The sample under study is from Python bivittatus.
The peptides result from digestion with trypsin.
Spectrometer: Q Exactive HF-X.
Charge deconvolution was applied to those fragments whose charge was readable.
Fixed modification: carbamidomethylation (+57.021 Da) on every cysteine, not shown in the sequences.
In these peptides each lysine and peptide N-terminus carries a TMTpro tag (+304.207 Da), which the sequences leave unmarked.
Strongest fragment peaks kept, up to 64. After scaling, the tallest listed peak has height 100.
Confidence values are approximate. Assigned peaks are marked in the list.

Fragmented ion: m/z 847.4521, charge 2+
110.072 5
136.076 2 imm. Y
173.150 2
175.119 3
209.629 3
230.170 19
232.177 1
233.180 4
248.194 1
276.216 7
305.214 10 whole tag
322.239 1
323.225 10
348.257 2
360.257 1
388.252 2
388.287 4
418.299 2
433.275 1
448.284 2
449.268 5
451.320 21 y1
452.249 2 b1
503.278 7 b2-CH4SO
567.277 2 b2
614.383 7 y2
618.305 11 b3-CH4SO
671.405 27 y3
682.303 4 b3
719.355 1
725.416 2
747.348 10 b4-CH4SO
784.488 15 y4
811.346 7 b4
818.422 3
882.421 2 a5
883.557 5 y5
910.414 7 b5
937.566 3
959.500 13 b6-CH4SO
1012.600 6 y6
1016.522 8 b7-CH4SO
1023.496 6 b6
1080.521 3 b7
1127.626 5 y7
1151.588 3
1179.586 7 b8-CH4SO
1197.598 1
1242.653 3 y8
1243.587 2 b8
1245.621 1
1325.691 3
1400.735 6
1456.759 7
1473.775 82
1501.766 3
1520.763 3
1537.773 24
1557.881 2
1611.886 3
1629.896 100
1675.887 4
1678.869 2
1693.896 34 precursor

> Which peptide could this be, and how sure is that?
M[Oxidation]DDEVLGYK
Estimated confidence: 99%

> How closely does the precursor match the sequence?
The expected m/z is 847.4518, making the error +0.4 ppm.